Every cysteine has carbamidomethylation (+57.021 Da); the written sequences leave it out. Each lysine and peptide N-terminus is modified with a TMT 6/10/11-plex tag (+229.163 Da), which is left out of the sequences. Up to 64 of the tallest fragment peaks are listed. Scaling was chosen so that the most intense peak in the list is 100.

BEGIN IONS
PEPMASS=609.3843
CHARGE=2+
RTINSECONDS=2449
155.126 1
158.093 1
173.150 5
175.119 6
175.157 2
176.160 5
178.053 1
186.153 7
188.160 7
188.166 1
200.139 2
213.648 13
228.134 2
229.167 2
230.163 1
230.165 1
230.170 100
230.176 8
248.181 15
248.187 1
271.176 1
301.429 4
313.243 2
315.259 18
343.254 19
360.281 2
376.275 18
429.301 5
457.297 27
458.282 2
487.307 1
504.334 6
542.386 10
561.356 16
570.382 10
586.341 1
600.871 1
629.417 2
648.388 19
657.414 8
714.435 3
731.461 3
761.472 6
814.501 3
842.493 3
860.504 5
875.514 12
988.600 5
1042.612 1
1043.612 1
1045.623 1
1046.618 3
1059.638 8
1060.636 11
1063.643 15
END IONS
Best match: INLSGQK
How sure: likely
Other contenders: LNLSGQK - long shot
Neutral mass: 1216.754 Da
Peak assignments for the leading candidate: 200.139 is internal NL-CO | 228.134 is internal NL | 230.170 is tag ion | 315.259 is a1 | 343.254 is b1 | 376.275 is y1 | 429.301 is a2 | 457.297 is b2 | 487.307 is y2-NH3 | 504.334 is y2 | 542.386 is a3 | 561.356 is y3 | 570.382 is b3 | 600.871 is precursor-NH3++ | 629.417 is a4 | 648.388 is y4 | 657.414 is b4 | 714.435 is b5 | 761.472 is y5 | 814.501 is a6 | 842.493 is b6 | 875.514 is y6

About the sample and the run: The material is from Mus musculus. Sample conditions: run type: fraction series; material: hippocampus; time: 12 months of age; extract: RIPA-insoluble fraction (8 M urea, 2% SDS); tmt mix: wild type and N40K transgenic; fraction: 28. For digestion, trypsin was used. Which instrument and fragmentation? Q Exactive HF and HCD.